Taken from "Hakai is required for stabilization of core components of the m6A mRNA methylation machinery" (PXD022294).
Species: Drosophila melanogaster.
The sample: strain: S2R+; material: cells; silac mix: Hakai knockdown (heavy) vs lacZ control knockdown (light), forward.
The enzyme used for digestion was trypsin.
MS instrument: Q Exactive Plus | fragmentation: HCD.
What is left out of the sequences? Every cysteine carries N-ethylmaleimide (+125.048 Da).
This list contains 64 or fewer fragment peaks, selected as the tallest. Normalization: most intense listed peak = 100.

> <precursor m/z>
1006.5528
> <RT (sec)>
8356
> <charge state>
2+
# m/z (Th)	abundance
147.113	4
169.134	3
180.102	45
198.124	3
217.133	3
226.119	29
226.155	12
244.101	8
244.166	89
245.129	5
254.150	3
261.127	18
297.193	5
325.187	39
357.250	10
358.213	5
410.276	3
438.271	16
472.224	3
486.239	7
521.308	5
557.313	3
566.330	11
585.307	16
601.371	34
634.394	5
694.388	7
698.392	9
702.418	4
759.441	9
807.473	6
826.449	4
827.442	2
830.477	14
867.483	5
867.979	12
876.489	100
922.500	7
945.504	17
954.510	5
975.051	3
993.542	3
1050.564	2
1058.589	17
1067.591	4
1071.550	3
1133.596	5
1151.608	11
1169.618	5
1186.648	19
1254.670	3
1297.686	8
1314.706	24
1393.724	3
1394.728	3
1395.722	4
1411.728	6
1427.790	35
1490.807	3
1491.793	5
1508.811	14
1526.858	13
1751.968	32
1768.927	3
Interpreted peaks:
147.113,y_1
198.124,internal PQ-CO
217.133,internal PF-CO
226.119,internal PQ
226.155,y_2-H2O
244.166,y_2
245.129,internal PF
261.127,b_2
325.187,internal PQV
357.250,y_3
358.213,internal PFI
438.271,internal PQVL
472.224,internal M[Oxidation]PQV
486.239,b_4
521.308,b_5-CH4SO
557.313,a_5
566.330,internal PQVLQ
585.307,b_5
601.371,y_5
634.394,b_6-CH4SO
694.388,internal PQVLQQ
698.392,b_6
702.418,y_6
759.441,y_7
826.449,b_7
830.477,y_8
867.483,y_16-H2O^2+
867.979,y_16-NH3^2+
876.489,y_16^2+
945.504,y_9
954.510,b_8
1050.564,b_9-NH3
1058.589,y_10
1067.591,b_9
1169.618,y_11-NH3
1186.648,y_11
1297.686,y_12-NH3
1314.706,y_12
1393.724,b_13-H2O
1394.728,b_13-H2O M+1
1411.728,b_13
1427.790,y_13
1526.858,y_14
1751.968,y_16
1768.927,b_16
Peptide call: LM[Oxidation]PQVLQQLDAGTPFIPK
Probability: 0.99
Next best: none
Calculated mass: 2011.0812 Da
Mass error: +4.9 ppm
Backbone bonds with an ion: 14 of 17
Neutral mass: 2011.091 Da
Order taken from the database: L1-M2, P3-Q4, P14-F15